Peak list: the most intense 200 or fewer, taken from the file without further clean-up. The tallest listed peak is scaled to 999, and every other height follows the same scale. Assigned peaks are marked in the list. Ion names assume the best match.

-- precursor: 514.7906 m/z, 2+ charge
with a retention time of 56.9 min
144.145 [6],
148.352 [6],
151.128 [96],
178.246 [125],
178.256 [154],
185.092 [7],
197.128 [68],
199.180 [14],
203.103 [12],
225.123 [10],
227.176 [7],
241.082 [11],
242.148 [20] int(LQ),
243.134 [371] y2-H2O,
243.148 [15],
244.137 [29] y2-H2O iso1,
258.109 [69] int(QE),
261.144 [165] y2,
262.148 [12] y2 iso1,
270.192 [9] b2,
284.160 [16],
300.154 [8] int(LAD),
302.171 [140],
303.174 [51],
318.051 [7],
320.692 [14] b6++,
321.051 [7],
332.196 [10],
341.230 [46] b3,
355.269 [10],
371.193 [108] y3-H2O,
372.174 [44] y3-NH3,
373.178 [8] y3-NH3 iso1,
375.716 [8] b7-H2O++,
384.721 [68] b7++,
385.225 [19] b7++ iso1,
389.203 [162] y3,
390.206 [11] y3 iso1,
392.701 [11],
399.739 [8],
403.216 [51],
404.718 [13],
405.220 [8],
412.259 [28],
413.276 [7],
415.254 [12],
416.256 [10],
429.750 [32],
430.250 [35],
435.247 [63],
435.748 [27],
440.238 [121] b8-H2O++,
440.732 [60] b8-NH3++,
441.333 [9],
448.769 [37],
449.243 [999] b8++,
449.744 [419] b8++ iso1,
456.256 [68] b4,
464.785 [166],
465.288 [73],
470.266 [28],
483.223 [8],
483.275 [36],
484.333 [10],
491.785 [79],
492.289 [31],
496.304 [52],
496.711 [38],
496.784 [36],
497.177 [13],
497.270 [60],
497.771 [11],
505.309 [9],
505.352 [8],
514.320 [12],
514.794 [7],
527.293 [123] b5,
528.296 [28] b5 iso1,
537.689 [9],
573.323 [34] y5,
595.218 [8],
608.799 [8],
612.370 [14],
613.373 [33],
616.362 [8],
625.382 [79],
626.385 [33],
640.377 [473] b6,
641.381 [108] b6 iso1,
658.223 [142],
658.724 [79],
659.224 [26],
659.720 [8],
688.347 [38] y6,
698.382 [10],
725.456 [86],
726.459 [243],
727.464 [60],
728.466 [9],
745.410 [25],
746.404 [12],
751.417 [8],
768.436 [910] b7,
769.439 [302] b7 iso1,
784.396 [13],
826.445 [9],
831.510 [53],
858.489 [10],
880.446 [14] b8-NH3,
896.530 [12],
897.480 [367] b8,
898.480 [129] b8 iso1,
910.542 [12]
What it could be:
- RLADALQEL, probability 99%
Modified residues: none
Chemical formula: C44H77N13O15
Precursor mass error: +0.4 ppm
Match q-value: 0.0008
Source protein: Prelamin-A/C (LMNA, P02545)
Protein's organism: Homo sapiens
Observed mass: 1027.567 Da
Stretches of unproven order: R1-L2

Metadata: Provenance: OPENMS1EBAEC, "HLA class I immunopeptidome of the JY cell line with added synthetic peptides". Biological source: Homo sapiens. Sample conditions: strain: JY cell line. Measurement was carried out with no protease digestion. Fragmentation was done with CID.